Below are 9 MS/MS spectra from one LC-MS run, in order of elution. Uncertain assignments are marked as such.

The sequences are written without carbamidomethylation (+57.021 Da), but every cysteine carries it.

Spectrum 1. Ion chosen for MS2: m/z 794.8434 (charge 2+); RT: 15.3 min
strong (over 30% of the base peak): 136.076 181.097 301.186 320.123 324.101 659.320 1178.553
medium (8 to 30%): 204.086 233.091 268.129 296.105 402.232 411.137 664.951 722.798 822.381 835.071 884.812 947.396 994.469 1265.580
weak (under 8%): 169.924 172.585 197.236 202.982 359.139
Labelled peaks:
| m/z | ion |
|---|---|
| 301.186 | y3 +PGK |
| 402.232 | y4 +T |
| 659.320 | y6 +PC |
| 822.381 | y7 +Y |
| 994.469 | y9 +TA |
| 1178.553 | y11 +PS |
| 1265.580 | y12 +S |
| 324.101 | b2 +YC |
| 411.137 | b3 +S |
| 296.105 | a2 |
| 359.139 | PCT internal |
| 136.076 | immonium Y |
Candidate peptides: {"YCSPSTAYPCTPGK": "very high, 99%"}
Modified residues: only the fixed ones
Bond coverage: 7 of 13
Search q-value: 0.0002

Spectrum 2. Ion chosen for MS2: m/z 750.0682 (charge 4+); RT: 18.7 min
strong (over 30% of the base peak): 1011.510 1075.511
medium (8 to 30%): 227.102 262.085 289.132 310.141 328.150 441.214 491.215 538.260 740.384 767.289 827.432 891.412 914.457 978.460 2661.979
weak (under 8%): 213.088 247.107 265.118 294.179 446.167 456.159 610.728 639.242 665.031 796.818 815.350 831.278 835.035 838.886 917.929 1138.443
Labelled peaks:
| m/z | ion |
|---|---|
| 294.179 | y2 +FK |
| 441.214 | y3 +M[Oxidation] |
| 891.412 | y7 |
| 978.460 | y8 +S |
| 1075.511 | y9 +P |
| 538.260 | y9^2 |
| 838.886 | y14^2 |
| 917.929 | y16^2 +GT |
| 328.150 | b3 +TPE |
| 491.215 | b4 +Y |
| 610.728 | b11^2 |
| 767.289 | b14^2 +TPD |
| 827.432 | y7-CH4SO |
| 914.457 | y8-CH4SO |
| 1011.510 | y9-CH4SO |
| 310.141 | b3-H2O |
| 213.088 | PD internal |
| 227.102 | PE internal |
| 262.085 | TC internal |
| 289.132 | CK internal |
Candidate peptides: {"TPEYCCSGAHGTPDTCKPSSYSLM[Oxidation]FK": "high, 90%"}
Modified residues: oxidation on M24
Bond coverage: 11 of 25
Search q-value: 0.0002

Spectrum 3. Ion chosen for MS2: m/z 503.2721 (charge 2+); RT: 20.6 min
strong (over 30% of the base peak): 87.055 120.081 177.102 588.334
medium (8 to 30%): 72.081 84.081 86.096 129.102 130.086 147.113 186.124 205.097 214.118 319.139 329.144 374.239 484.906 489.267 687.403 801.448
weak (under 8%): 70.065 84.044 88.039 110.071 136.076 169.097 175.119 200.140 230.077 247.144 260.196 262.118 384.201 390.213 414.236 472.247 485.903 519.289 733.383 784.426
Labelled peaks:
| m/z | ion |
|---|---|
| 147.113 | y1 +K |
| 260.196 | y2 +I |
| 374.239 | y3 +N |
| 489.267 | y4 +D |
| 588.334 | y5 +V |
| 687.403 | y6 +V |
| 801.448 | y7 +N |
| 205.097 | b2 +GF |
| 319.139 | b3 +N |
| 129.102 | y1-H2O |
| 130.086 | y1-NH3 |
| 784.426 | y7-NH3 |
| 177.102 | a2 |
| 186.124 | NV-CO internal |
| 214.118 | NV internal |
| 230.077 | DN internal |
| 262.118 | FN internal |
| 329.144 | VDN internal |
| 72.081 | immonium V |
| 84.081 | immonium K-NH3 |
| 86.096 | immonium L/I |
| 87.055 | immonium N |
| 88.039 | immonium D |
| 120.081 | immonium F |
Candidate peptides: {"GFNVVDNIK": "very high, 99%"}
Modified residues: none
Bond coverage: 7 of 8
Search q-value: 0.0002

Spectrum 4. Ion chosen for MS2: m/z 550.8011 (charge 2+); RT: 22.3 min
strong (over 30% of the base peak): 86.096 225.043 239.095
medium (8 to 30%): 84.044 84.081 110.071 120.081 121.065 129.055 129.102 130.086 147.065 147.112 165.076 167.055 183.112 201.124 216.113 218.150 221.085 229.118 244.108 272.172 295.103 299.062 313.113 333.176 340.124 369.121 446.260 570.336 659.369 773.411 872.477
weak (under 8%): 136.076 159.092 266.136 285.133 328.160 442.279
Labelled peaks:
| m/z | ion |
|---|---|
| 147.112 | y1 +K |
| 218.150 | y2 +A |
| 333.176 | y3 +D |
| 446.260 | y4 +L |
| 659.369 | y6 +NV |
| 773.411 | y7 +N |
| 872.477 | y8 +V |
| 229.118 | b2 +LD |
| 129.102 | y1-H2O |
| 130.086 | y1-NH3 |
| 201.124 | a2 |
| 328.160 | VNN internal |
| 84.081 | immonium K-NH3 |
| 86.096 | immonium L/I |
Candidate peptides: {"LDVNNVLDAK": "very high, 99%"}
Modified residues: none
Bond coverage: 7 of 9
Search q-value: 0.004

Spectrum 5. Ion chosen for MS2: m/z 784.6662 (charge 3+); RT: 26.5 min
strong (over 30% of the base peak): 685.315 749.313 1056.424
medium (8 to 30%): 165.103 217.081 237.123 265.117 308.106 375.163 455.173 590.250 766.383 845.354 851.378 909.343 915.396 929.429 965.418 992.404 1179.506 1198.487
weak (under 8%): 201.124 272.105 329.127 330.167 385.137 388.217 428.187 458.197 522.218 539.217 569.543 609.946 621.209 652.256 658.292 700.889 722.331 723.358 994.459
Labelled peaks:
| m/z | ion |
|---|---|
| 652.256 | y6 |
| 749.313 | y7 +P |
| 375.163 | y7^2 |
| 909.343 | y8 +C |
| 455.173 | y8^2 |
| 1056.424 | y9 +F |
| 265.117 | b2 +TY |
| 522.218 | b4 +QE |
| 722.331 | b6 +SL |
| 851.378 | b7 +E |
| 965.418 | b9 +GG |
| 685.315 | y7-CH4SO |
| 1179.506 | b11-H2O |
| 237.123 | a2 |
| 201.124 | SL internal |
| 217.081 | ES internal |
| 308.106 | FC internal |
| 330.167 | ESL internal |
| 385.137 | PGDD internal |
Candidate peptides: {"TYQESLEGGMTVFCPGDDAM[Oxidation]K": "high, 90%"}
Modified residues: oxidation on M20
Bond coverage: 9 of 20
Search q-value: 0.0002

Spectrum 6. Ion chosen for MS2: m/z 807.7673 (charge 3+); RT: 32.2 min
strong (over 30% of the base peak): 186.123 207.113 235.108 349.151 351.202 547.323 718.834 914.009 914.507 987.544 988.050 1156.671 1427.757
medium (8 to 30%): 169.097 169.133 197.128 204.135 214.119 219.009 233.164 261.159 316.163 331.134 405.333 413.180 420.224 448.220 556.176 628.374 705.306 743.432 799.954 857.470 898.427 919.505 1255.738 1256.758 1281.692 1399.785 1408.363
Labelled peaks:
| m/z | ion |
|---|---|
| 204.135 | y2 +GK |
| 351.202 | y3 +F |
| 547.323 | y5 +PV |
| 1156.671 | y11 |
| 1255.738 | y12 +V |
| 628.374 | y12^2 |
| 799.954 | y15^2 +NTQ |
| 857.470 | y16^2 +D |
| 914.009 | y17^2 +L |
| 987.544 | y18^2 +F |
| 235.108 | b2 +SF |
| 349.151 | b3 +N |
| 448.220 | b4 +V |
| 186.123 | y2-H2O |
| 207.113 | a2 |
| 420.224 | a4 |
| 169.133 | VP-CO internal |
| 197.128 | VP internal |
| 214.119 | NV internal |
| 233.164 | FL-CO internal |
| 261.159 | FL internal |
| 914.507 | y17^2 M+1 |
| 988.050 | y18^2 M+1 |
Candidate peptides: {"SFNVFLDNTQVGSRPIVPVFGK": "very high, 99%"}
Modified residues: none
Bond coverage: 11 of 21
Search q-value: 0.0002

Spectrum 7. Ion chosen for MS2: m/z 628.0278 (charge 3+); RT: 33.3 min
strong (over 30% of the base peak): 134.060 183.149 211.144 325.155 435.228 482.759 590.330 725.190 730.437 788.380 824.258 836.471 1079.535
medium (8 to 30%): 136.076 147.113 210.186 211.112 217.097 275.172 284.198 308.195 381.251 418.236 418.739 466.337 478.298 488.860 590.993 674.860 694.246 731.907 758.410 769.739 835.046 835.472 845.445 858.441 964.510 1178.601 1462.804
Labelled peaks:
| m/z | ion |
|---|---|
| 147.113 | y1 +K |
| 275.172 | y2 +Q |
| 835.472 | y7 |
| 418.236 | y7^2 |
| 964.510 | y8 +E |
| 482.759 | y8^2 |
| 1079.535 | y9 +D |
| 1178.601 | y10 +V |
| 674.860 | y12^2 +GL |
| 836.471 | y15^2 +PII |
| 590.330 | y16^3 +P |
| 211.144 | b2 +IP |
| 308.195 | b3 +P |
| 183.149 | a2 |
| 284.198 | IIG internal |
| 381.251 | PIIG internal |
Candidate peptides: {"IPPIIGLVDEGFKVEQK": "very high, 99%"}
Modified residues: none
Bond coverage: 10 of 16
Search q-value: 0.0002

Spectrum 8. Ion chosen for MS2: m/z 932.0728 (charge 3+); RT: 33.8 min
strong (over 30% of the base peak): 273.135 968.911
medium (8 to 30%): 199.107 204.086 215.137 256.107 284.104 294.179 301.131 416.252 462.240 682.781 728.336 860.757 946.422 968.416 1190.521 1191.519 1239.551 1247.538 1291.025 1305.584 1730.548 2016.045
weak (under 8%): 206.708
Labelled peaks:
| m/z | ion |
|---|---|
| 462.240 | y3 +WEK |
| 728.336 | y5 +HE |
| 1190.521 | y8 +FWE |
| 968.416 | y15^2 |
| 1247.538 | y20^2 |
| 301.131 | b2 +NW |
| 284.104 | b2-NH3 |
| 273.135 | a2 |
| 199.107 | PT internal |
| 215.137 | TL internal |
| 968.911 | y15^2 M+1 |
| 1191.519 | y8 M+1 |
Candidate peptides: {"NWPTLSCPSNEGFNFWEHEWEK": "low, 60%"}

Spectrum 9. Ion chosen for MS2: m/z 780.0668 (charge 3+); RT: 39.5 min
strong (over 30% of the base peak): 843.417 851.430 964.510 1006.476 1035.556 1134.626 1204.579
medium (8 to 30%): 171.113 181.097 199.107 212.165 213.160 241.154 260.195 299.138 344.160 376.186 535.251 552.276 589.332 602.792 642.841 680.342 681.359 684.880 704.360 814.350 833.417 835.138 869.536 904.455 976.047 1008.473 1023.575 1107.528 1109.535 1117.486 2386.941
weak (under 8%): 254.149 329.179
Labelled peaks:
| m/z | ion |
|---|---|
| 260.195 | y2 +LK |
| 680.342 | y6 |
| 843.417 | y7 +Y |
| 1006.476 | y8 +Y |
| 1107.528 | y9 +T |
| 1204.579 | y10 +P |
| 602.792 | y10^2 |
| 329.179 | b3 +KEA |
| 589.332 | b5 +FL |
| 704.360 | b6 +D |
| 851.430 | b7 +F |
| 964.510 | b8 +L |
| 1035.556 | b9 +A |
| 1134.626 | b10 +V |
| 833.417 | b7-H2O |
| 171.113 | AV internal |
| 181.097 | PT-H2O internal |
| 199.107 | PT internal |
| 376.186 | FLD internal |
Candidate peptides: {"KEAFLDFLAVPTYYSMAMLK": "very high, 99%"}
Modified residues: none
Bond coverage: 12 of 19
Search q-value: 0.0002

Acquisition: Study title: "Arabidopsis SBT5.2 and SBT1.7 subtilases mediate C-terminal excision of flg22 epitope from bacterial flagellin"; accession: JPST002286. Conditions of this sample: organism: Arabidopsis thaliana; strain: Columbia; material: native 2D gel piece of submerged culture medium; genotype: wild type; medium: B5 liquid medium with 1% sucrose; extract: in-gel Lys-C/trypsin digest. Proteolysis was carried out with trypsin. Fragmentation: HCD; instrument: Q Exactive.